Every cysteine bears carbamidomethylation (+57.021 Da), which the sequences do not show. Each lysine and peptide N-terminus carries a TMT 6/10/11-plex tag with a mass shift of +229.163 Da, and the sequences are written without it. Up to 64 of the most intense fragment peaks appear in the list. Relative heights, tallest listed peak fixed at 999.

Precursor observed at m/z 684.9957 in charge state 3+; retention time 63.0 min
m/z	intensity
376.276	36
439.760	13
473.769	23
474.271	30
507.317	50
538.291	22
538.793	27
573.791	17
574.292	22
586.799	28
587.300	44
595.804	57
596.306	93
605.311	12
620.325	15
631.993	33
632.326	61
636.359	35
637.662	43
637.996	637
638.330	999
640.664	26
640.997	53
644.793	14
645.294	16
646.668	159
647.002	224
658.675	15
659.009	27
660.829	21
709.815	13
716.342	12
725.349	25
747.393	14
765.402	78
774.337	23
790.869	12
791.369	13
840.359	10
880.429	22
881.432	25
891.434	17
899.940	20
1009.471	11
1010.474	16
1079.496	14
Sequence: YRNITS(+79.97)EDEEMK
Estimated probability: 70%
Also possible: YRNIT(+79.97)SEDEEMK (20%)
The fragments leave the site open.
Source protein: FHA domain-containing protein, putative (PF3D7_1307800, Q8IEN7)
Protein's organism: Plasmodium falciparum
Neutral mass: 2051.965 Da
Ion assignments for the first candidate: 376.276 y_1; 473.769 b_6-H3PO4^2; 507.317 y_2; 538.291 b_7-H3PO4^2; 538.793 b_7-H3PO4^2+i; 595.804 b_8-H3PO4^2; 636.359 y_3; 644.793 b_8^2; 645.294 b_8^2+i; 747.393 y_4-H2O; 765.402 y_4; 880.429 y_5; 881.432 y_5+i; 1009.471 y_6

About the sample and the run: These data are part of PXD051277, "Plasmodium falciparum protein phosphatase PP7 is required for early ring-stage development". Organism of origin: Plasmodium falciparum 3D7. Recorded for this sample: strain: 3D7 DiCre PP7-HA:loxP; material: schizonts (saponin-lysed parasite pellet); medium: RPMI 1640 with Albumax II in human erythrocytes; extract: SMOAC phosphopeptide enrichment, basic reversed-phase fractionation; tmt channels: vehicle (DMSO) vs rapamycin-induced PP7 disruption, 5 each; fraction: fraction 4. Digestion of the proteins employed trypsin. Spectra were recorded on Orbitrap Eclipse using CID fragmentation.